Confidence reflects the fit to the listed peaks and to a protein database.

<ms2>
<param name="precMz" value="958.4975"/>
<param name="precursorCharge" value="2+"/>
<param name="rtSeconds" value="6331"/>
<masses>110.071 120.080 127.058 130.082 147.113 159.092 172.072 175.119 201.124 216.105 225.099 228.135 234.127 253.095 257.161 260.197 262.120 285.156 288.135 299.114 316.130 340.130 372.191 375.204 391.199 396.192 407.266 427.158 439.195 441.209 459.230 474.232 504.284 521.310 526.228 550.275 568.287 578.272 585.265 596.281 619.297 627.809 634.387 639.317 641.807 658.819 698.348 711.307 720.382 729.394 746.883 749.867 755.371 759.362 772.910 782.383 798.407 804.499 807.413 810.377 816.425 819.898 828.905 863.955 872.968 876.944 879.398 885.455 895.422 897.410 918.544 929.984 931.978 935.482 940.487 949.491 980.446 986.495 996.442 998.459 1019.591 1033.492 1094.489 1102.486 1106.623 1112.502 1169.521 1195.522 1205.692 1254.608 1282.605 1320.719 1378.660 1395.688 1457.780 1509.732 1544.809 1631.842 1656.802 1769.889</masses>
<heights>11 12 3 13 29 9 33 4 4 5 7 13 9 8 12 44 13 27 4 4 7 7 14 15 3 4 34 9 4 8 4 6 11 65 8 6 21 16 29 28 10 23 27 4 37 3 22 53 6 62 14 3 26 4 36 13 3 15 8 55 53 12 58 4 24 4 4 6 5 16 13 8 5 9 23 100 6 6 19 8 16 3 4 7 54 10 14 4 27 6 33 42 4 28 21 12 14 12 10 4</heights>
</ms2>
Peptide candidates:
- GNISSHDVSTNGLINFIK, 0.99
Elemental formula: C83H134N24O28 | Precursor error: +0.3 ppm | Bond coverage: 17 of 17 | Residues the ladder does not order: none
Annotated peaks: 147.11 = y1 | 260.20 = y2 | 407.27 = y3 | 521.31 = y4 | 804.50 = y7 | 918.54 = y8 | 1019.59 = y9 | 1106.62 = y10 | 1205.69 = y11 | 1320.72 = y12 | 1457.78 = y13 | 729.39 = y13^2 | 1544.81 = y14 | 772.91 = y14^2 | 1631.84 = y15 | 816.43 = y15^2 | 872.97 = y16^2 | 929.98 = y17^2 | 172.07 = b2 | 285.16 = b3 | 372.19 = b4 | 596.28 = b6 | 711.31 = b7 | 810.38 = b8 | 897.41 = b9 | 998.46 = b10 | 1112.50 = b11 | 1169.52 = b12 | 585.27 = b12^2 | 1282.61 = b13 | 641.81 = b13^2 | 1395.69 = b14 | 698.35 = b14^2 | 1509.73 = b15 | 755.37 = b15^2 | 1656.80 = b16 | 828.91 = b16^2 | 1769.89 = b17 | 885.46 = b17^2 | 504.28 = y4-17 | 720.38 = y13-18^2 | 807.41 = y15-18^2 | 863.96 = y16-18^2 | 441.21 = b5-18 | 578.27 = b6-18 | 879.40 = b9-18 | 980.45 = b10-18 | 1094.49 = b11-18 | 1378.66 = b14-17 | 819.90 = b16-18^2 | 257.16 = a3 | 568.29 = a6 | 782.38 = a8 | 1254.61 = a13 | 949.49 = p-18^2 | 201.12 = IS internal | 225.10 = SH internal | 228.14 = NI internal | 253.10 = HD internal | 262.12 = NF internal | 375.20 = INF internal | 427.16 = SSHD internal | 439.20 = SHDV internal | 110.07 = Imm-H | 120.08 = Imm-F

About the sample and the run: Source organism: Heligmosomoides polygyrus bakeri. L4 larvae collected 6 days post infection, cultured in vitro by sex; excretory-secretory proteins trypsin digested; LC-MS/MS on LTQ Orbitrap Elite (HCD); Mascot search against NCBInr Nematoda. Sample conditions: material: excretory-secretory products; time: L4 stage (6 days post infection). Protein digestion was performed with trypsin. Mass spectrometer used: LTQ Orbitrap Elite.